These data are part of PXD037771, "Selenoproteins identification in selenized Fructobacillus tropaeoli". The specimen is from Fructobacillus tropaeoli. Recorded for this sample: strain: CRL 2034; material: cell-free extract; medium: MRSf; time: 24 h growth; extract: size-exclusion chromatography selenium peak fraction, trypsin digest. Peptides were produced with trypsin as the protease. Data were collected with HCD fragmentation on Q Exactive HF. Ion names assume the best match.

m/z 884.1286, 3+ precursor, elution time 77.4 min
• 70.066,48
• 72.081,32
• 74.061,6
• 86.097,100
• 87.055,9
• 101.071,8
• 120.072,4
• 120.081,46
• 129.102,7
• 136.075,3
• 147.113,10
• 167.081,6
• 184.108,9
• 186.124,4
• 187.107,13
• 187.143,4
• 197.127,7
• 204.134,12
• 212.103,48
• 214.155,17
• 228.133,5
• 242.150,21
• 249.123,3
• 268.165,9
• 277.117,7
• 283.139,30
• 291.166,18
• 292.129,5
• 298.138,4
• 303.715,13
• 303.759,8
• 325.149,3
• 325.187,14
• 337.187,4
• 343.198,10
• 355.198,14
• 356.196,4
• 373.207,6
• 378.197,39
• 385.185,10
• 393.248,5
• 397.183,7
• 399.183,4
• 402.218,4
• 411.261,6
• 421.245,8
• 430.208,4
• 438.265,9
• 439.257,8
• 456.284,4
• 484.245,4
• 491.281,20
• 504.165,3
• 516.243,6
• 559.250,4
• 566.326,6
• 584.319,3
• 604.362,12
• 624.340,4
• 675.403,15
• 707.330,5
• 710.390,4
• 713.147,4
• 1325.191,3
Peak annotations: y1 +K (147.113); y1²⁺ (74.061); y2 +G (204.134); y3 +S (291.166); y4 +S (378.197); y5 +L (491.281); y6 +L (604.362); y7 +A (675.403); y9²⁺ +SL (438.265); b2 +QL (242.150); b3 +T (343.198); b4 +I (456.284); y1-H2O (129.102); y2-H2O (186.124); y2-NH3 (187.107); b3-H2O (325.187); b4-NH3 (439.257); b5-H2O (566.326); b6-NH3 (624.340); b7-H2O (710.390); a1 (101.071); a2 (214.155); NP-CO internal (184.108); NP internal (212.103); IN internal (228.133); FE-CO internal (249.123); FE internal (277.117); PNA internal (283.139); GSF internal (292.129); NPNA internal (397.183); PNAF internal (430.208); PNAFE internal (559.250); imm. P (70.066); imm. L/I (86.097); imm. N (87.055); imm. F (120.081)
ID: QLTIQGSFINPNAFEDSLALLSSGK, probable, 90%
PTMs: none
Formula: C118H188N30O39
Monoisotopic mass: 2649.3650 Da
Intensity explained: 76%
Protein match: Threonine dehydrogenase or Mannitol dehydrogenase (Mdh) (FTRO_0013510, A0A3F3GZ18)
Precursor neutral mass: 2649.364 Da